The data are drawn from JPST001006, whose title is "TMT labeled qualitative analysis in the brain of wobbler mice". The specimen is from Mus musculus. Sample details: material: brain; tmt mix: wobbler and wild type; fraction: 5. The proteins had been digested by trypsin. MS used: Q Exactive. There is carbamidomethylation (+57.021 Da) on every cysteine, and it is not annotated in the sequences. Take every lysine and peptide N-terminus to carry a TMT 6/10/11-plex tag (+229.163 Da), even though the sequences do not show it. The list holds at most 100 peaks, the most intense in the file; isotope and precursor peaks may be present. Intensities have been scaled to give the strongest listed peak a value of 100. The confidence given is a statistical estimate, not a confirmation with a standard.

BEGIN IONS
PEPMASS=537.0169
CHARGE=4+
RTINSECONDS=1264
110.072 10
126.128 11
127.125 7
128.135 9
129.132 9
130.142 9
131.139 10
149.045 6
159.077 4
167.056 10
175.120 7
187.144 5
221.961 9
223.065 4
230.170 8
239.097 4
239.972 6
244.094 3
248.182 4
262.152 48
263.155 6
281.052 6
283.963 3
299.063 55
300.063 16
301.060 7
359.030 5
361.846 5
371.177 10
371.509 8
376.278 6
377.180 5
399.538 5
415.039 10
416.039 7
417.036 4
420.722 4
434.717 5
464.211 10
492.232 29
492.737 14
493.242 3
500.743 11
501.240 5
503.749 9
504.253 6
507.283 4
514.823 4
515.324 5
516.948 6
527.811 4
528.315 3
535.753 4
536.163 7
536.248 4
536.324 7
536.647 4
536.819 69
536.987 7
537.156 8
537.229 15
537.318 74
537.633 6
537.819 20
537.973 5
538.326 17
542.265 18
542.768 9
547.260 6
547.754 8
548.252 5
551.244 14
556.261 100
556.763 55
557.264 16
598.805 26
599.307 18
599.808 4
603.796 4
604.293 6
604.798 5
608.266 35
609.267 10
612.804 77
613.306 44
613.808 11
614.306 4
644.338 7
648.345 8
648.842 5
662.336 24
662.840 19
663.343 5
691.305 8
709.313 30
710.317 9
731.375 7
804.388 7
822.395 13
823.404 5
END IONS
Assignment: YNHSHDQLVLTGSSDSR, 0.99
Bond coverage: 15 of 16
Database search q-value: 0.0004
Source protein: EARP and GARP complex-interacting protein 1 (Eipr1, Q8K0G5)
Residues: 280-296
Species: Mus musculus
Precursor neutral mass: 2144.038 Da
Order taken from the database: Y1-N2
Assignments: y1 at 175.120; y2 at 262.152; y3 at 377.180; y4 at 464.211; y5 at 551.244; y6 at 608.266; y7 at 709.313; y8 at 822.395; b2 at 507.283; b3 at 644.338; b4 at 731.375; b5 2+ at 434.717; b6 2+ at 492.232; b7 2+ at 556.261; b7 3+ at 371.177; b8 2+ at 612.804; b9 2+ at 662.336; y7-H2O at 691.305; y8-H2O at 804.388; b7-H2O 2+ at 547.260; b7-NH3 2+ at 547.754; b8-H2O 2+ at 603.796; b8-NH3 2+ at 604.293; int. TG at 159.077; int. DQ at 244.094; imm. H at 110.072; cleaved tag at 230.170; reporter at 126.128; reporter at 127.125; reporter at 128.135; reporter at 129.132; reporter at 130.142; reporter at 131.139; y2 13C at 263.155; b7 3+ 13C at 371.509; b6 2+ 13C at 492.737; b6 2+ 13C2 at 493.242; b7-NH3 2+ 13C at 548.252; b7 2+ 13C at 556.763; b7 2+ 13C2 at 557.264; b8-NH3 2+ 13C at 604.798; y6 13C at 609.267; b8 2+ 13C at 613.306; b8 2+ 13C2 at 613.808; b8 2+ 13C3 at 614.306; b9 2+ 13C at 662.840; b9 2+ 13C2 at 663.343; y7 13C at 710.317; y8 13C at 823.404